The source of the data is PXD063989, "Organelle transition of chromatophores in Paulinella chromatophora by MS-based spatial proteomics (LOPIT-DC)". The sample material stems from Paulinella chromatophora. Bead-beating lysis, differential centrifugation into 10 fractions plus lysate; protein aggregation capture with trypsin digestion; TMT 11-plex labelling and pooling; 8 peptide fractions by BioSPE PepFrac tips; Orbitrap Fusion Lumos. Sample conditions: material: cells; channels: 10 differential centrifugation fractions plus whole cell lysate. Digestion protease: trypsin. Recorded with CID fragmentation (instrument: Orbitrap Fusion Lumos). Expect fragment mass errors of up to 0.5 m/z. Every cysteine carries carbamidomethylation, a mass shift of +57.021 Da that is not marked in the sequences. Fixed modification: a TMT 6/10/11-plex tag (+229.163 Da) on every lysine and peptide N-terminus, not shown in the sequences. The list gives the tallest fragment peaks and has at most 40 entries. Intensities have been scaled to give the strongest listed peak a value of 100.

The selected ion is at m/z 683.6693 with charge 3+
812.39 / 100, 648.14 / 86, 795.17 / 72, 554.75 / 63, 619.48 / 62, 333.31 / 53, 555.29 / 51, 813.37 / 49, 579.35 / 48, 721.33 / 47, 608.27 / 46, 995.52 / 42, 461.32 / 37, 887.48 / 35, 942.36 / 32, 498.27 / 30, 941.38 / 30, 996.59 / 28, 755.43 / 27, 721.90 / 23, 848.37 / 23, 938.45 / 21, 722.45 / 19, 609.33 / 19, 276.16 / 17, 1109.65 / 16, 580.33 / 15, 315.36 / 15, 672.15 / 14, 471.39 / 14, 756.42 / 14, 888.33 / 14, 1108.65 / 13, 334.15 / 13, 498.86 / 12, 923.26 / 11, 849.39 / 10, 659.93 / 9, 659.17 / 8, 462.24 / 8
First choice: GEYPGDFLEGFFQGTR
Reliability: high
Modifications: only the fixed ones | Molecular formula: C92[13C]4H134N21[15N]O28 | Monoisotopic mass: 2047.9842 Da | Error: +0.9 ppm | Backbone bonds with an ion: 11 of 15 | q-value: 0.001 | Precursor neutral mass: 2047.986 Da | Order not shown by the fragments: G1-Y3, P4-G5, T15-R16
Peak annotations:
ion	m/z
y7	812.39
b10(2+)	648.14
b12(2+)	795.17
b8(2+)	554.75
b9(2+)	619.48
y3	333.31
y7+i	813.37
b3	579.35
b11(2+)	721.33
y5	608.27
b7	995.52
y4	461.32
b14(2+)	887.48
b7(2+)	498.27
y8	941.38
b7+i	996.59
y6	755.43
b6	848.37
y5+i	609.33
y2	276.16
b3+i	580.33
y8(2+)	471.39
y6+i	756.42
b8	1108.65
b6+i	849.39
y11(2+)	659.17